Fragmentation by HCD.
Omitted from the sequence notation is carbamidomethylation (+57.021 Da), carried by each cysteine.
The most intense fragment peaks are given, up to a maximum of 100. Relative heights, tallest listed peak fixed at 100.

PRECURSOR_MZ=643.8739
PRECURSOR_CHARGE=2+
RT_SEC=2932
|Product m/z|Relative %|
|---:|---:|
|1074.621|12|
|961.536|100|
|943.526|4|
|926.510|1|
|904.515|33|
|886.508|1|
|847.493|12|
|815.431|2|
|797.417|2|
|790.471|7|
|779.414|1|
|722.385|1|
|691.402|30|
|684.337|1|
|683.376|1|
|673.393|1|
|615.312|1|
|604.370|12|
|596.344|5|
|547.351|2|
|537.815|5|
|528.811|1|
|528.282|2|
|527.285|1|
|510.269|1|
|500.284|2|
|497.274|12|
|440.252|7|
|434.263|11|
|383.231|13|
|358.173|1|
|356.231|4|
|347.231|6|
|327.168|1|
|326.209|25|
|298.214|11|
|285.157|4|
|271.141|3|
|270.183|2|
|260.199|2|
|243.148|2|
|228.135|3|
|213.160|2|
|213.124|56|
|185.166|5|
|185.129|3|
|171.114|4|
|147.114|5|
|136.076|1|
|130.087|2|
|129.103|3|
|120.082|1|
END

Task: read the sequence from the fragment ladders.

The 2+ precursor ion, m/z 643.8739, has neutral mass 1285.733 Da.

y-ion ladder, read starting at the C-terminus, from H2O plus a proton (19.018):
y1 147.114: +128.096 = K
y2 260.199: +113.085 = L/I
y3 347.231: +87.032 = S
y4 434.263: +87.032 = S
y5 547.351: +113.088 = L/I
y6 604.370: +57.019 = G
y7 691.402: +87.032 = S
y8 790.471: +99.069 = V
y9 847.493: +57.022 = G
y10 904.515: +57.022 = G
y11 961.536: +57.021 = G
y12 1074.621: +113.085 = L/I
MH+ - last y ion: 212.12 = a gap (residues unknown)

b ladder (N-terminus first), start = proton (1.007):
b? 213.124: +212.117 = a gap (residues unknown)
b? 326.209: +113.085 = L/I
b? 383.231: +57.022 = G
b? 440.252: +57.021 = G
b? 497.274: +57.022 = G
b? 596.344: +99.070 = V
b? 683.376: +87.032 = S

Sequence with mass gaps: [212.117 Da]LGGGVSGLSSLK. I and L are not distinguished.

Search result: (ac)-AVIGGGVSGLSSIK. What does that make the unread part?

(ac)-AV weighs 212.116, for the gap of 212.117.
Calculated mass 1285.724 Da; observed 1285.733 Da.

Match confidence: 0.99
Annotated peaks: 129.10 (y1-H2O); 130.09 (y1-NH3); 147.11 (y1); 171.11 (int. IG); 185.13 (a2); 185.17 (int. VI-CO); 213.12 (b2); 213.16 (int. VI); 228.14 (int. IGG); 260.20 (y2); 270.18 (int. VIG); 271.14 (int. GGGV); 285.16 (int. IGGG); 298.21 (a3); 326.21 (b3); 347.23 (y3); 383.23 (b4); 434.26 (y4); 440.25 (b5); 497.27 (b6); 528.81 (y12-H2O++); 537.82 (y12++); 547.35 (y5); 596.34 (b7); 604.37 (y6); 673.39 (y7-H2O); 683.38 (b8); 691.40 (y7); 722.39 (b9-H2O); 790.47 (y8); 847.49 (y9); 886.51 (y10-H2O); 904.52 (y10); 943.53 (y11-H2O); 961.54 (y11); 1074.62 (y12)